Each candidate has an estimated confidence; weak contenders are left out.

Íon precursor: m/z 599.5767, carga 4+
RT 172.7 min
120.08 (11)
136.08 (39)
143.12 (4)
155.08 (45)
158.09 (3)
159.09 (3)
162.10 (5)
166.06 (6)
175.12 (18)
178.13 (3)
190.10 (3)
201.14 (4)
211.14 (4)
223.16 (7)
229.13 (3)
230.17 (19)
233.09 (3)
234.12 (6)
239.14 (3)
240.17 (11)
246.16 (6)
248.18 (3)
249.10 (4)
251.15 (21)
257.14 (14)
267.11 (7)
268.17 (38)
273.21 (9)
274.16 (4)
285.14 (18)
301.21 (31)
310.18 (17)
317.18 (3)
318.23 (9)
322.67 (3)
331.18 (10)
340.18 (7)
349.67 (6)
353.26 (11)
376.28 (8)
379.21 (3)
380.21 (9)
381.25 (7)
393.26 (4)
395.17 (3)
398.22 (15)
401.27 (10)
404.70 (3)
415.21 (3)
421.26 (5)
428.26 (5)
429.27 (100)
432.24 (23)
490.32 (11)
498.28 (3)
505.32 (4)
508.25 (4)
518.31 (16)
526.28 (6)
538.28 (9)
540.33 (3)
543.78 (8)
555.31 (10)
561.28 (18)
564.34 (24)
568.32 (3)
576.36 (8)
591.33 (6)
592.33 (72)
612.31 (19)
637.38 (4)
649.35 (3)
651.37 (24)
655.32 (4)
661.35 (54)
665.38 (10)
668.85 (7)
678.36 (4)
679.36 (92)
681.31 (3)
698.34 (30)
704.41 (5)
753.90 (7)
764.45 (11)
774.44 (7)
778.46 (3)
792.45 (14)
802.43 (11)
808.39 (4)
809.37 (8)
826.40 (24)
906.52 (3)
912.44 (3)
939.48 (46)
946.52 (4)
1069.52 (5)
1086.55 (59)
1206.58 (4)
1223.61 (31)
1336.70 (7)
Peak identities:
- Imm-F, 120.08
- Imm-Y, 136.08
- int(PG), 155.08
- y1-NH3, 158.09
- Imm-W, 159.09
- y1, 175.12
- int(LP), 211.14
- int(LH-CO), 223.16
- y2-NH3, 229.13
- whole tag, 230.17
- y2, 246.16
- int(HE-H2O), 249.10
- int(LH), 251.15
- int(HF-CO), 257.14
- int(HE), 267.11
- int(LPG), 268.17
- a1, 273.21
- int(HF), 285.14
- b1, 301.21
- y5++, 349.67
- int(LQH), 379.21
- int(LPGI), 381.25
- int(QHE), 395.17
- int(LHF), 398.22
- a2, 401.27
- y6-H2O++, 404.70
- y3-NH3, 415.21
- int(GILH), 421.26
- b2, 429.27
- y3, 432.24
- int(LQHE), 508.25
- int(PGILH), 518.31
- int(HFLQ), 526.28
- y8++, 543.78
- y4, 561.28
- a3, 564.34
- b3, 592.33
- y9++, 612.31
- a4, 651.37
- b4-H2O, 661.35
- int(PGILHF), 665.38
- y10++, 668.85
- b4, 679.36
- y5-NH3, 681.31
- y5, 698.34
- y12++, 753.90
- a5, 764.45
- b5-H2O, 774.44
- b5, 792.45
- y13++, 802.43
- y6-H2O, 808.39
- y6-NH3, 809.37
- y6, 826.40
- y7, 939.48
- b7, 946.52
- y8-NH3, 1069.52
- y8, 1086.55
- y9-NH3, 1206.58
- y9, 1223.61
- y10, 1336.70
Peptide call: [+229.1629]-AQYSLPGILHFLQHEWAR (0.99)
Chemical formula: C110[13C]4H168N29[15N]O27
Precursor error: -1.0 ppm
Share of listed intensity explained: 83%
Bonds covered: 17 of 17
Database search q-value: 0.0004
From protein: Striatin (STRN, O43815)
Protein positions: 45-62
Protein's organism: Homo sapiens
Order not fixed by the main ion series: none

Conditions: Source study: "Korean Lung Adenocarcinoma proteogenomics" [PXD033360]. Material from Homo sapiens was analysed. Experimental condition: material: lung tissue; clinical group: never-smoker lung adenocarcinoma without EGFR or ALK alteration; extract: tryptic peptides, high-pH reversed-phase fraction, global proteome; fraction: 2. The proteins were cleaved with trypsin. For these measurements the instrument was Q Exactive and fragmentation was done by HCD.